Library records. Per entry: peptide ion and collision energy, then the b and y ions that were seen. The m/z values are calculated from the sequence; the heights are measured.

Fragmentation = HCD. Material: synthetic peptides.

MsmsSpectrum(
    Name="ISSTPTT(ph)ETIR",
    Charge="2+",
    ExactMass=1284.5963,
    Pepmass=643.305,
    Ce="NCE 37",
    peak_mz=[175.119, 201.123, 288.203, 389.251, 449.208, 499.731, 518.293, 897.408],
    i=[729, 999, 340, 500, 579, 60, 360, 400],
    assignment=["y1", "b2", "y2", "y3", "y7^2", "y8^2", "y4", "y7"]
)

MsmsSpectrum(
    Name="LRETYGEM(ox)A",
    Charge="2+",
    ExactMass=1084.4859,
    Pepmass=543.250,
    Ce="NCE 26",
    peak_mz=[237.090, 270.192, 366.133, 399.235, 423.154, 425.209, 498.726, 500.283, 586.218, 663.346, 720.367, 849.410, 996.445],
    i=[390, 50, 20, 30, 70, 150, 320, 130, 40, 420, 170, 999, 40],
    assignment=["y2", "b2", "y3", "b3", "y4", "b7^2", "b8^2", "b4", "y5", "b5", "b6", "b7", "b8"]
)

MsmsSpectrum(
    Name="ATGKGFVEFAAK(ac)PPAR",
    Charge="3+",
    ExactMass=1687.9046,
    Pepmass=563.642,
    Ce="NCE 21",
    peak_mz=[173.092, 220.634, 305.687, 341.206, 343.209, 376.724, 395.708, 440.262, 450.259, 469.243, 504.761, 540.280, 562.298, 564.314, 610.367, 625.332, 661.367, 681.404, 752.441, 758.917, 790.409, 899.510, 937.478, 1008.515, 1028.552, 1079.552, 1249.658],
    i=[20, 210, 80, 130, 30, 80, 50, 999, 90, 140, 160, 40, 40, 160, 210, 130, 70, 410, 190, 20, 300, 60, 120, 80, 10, 60, 60],
    assignment=["b2", "y4^2", "y5^2", "y6^2", "y3", "y7^2", "b8^2", "y4", "y8^2", "b9^2", "b10^2", "b11^2", "b6", "y10^2", "y5", "b12^2", "b7", "y6", "y7", "y14^2", "b8", "y8", "b9", "b10", "y9", "b11", "b12"]
)

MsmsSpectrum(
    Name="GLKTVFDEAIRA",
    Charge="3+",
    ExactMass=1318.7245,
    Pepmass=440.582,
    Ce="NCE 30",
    peak_mz=[171.113, 246.156, 299.208, 359.240, 381.213, 430.277, 499.324, 559.320, 646.392, 674.347, 761.419, 821.415, 890.462, 920.484],
    i=[70, 210, 100, 599, 80, 999, 200, 619, 110, 430, 150, 559, 70, 539],
    assignment=["b2", "y2", "b3", "y3", "b7^2", "y4", "b5", "y5", "b6", "y6", "b7", "y7", "b8", "y8"]
)

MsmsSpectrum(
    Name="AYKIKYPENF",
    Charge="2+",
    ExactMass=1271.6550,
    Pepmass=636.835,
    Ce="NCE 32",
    peak_mz=[166.086, 235.108, 280.129, 363.203, 476.287, 497.274, 506.225, 519.785, 554.295, 669.288, 767.445, 797.383, 910.467, 993.540, 1038.562],
    i=[789, 240, 460, 250, 460, 350, 999, 250, 230, 509, 360, 470, 539, 290, 430],
    assignment=["y1", "b2", "y2", "b3", "b4", "b8^2", "y4", "y8^2", "b9^2", "y5", "b6", "y6", "y7", "b8", "y8"]
)

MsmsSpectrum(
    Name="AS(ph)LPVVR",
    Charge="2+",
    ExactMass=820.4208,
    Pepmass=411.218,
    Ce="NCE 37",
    peak_mz=[175.119, 235.658, 239.043, 274.187, 373.256, 470.309, 583.393],
    i=[230, 310, 20, 110, 200, 999, 40],
    assignment=["y1", "y4^2", "b2", "y2", "y3", "y4", "y5"]
)

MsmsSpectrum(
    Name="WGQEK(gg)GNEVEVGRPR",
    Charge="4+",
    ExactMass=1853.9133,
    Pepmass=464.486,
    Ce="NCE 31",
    peak_mz=[175.119, 243.151, 244.108, 272.172, 292.685, 357.206, 372.167, 406.741, 452.244, 471.262, 485.294, 495.259, 501.209, 528.283, 537.945, 556.794, 584.363, 677.863, 713.405, 742.384, 800.369],
    i=[20, 20, 20, 50, 120, 240, 40, 430, 50, 430, 10, 10, 80, 290, 70, 999, 20, 90, 30, 120, 10],
    assignment=["y1", "y4^2", "b2", "y2", "y5^2", "y6^2", "b3", "y7^2", "y11^3", "y8^2", "y4", "y12^3", "b4", "y9^2", "y13^3", "y10^2", "y5", "y11^2", "y6", "y12^2", "b6"]
)

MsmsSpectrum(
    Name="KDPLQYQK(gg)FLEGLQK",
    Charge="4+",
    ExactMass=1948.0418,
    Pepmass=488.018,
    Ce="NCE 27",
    peak_mz=[147.113, 244.129, 275.171, 291.666, 341.182, 388.255, 437.227, 445.277, 454.266, 538.809, 558.296, 569.314, 574.320, 582.325, 602.838, 631.830, 684.370, 687.404, 745.388, 748.399, 834.472, 873.446, 1076.610],
    i=[310, 240, 240, 140, 300, 70, 60, 939, 709, 320, 200, 90, 999, 869, 170, 220, 619, 450, 200, 80, 280, 210, 170],
    assignment=["y1", "b2", "y2", "b5^2", "b3", "y3", "b7^2", "y4", "b4", "y8^2", "b8^2", "y13^3", "y5", "b5", "y9^2", "b9^2", "y10^2", "y6", "b6", "y11^2", "y7", "b7", "y8"]
)

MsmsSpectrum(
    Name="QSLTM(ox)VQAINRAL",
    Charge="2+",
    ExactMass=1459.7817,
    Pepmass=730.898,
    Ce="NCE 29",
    peak_mz=[132.102, 203.139, 216.098, 329.182, 359.240, 430.230, 473.283, 516.287, 566.811, 577.265, 586.367, 623.353, 629.832, 657.404, 665.351, 676.333, 785.463, 804.392, 875.429, 884.531, 988.513, 1031.567, 1132.614, 1245.698, 1332.730],
    i=[10, 20, 180, 170, 130, 70, 500, 30, 60, 50, 340, 20, 20, 689, 60, 60, 999, 30, 20, 629, 10, 270, 350, 140, 50],
    assignment=["y1", "y2", "b2", "b3", "y3", "b4", "y4", "y9^2", "y10^2", "b5", "y5", "y11^2", "b11^2", "y6", "b12^2", "b6", "y7", "b7", "b8", "y8", "b9", "y9", "y10", "y11", "y12"]
)

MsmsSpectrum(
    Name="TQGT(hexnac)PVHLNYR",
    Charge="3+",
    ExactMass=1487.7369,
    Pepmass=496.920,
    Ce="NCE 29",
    peak_mz=[175.119, 230.114, 287.135, 338.182, 351.688, 401.222, 449.748, 452.225, 565.309, 576.288, 702.368, 801.437, 898.489],
    i=[50, 569, 190, 40, 120, 20, 450, 120, 170, 20, 280, 60, 999],
    assignment=["y1", "b2", "b3", "y2", "y5^2", "y6^2", "y7^2", "y3", "y4", "b9^2", "y5", "y6", "y7"]
)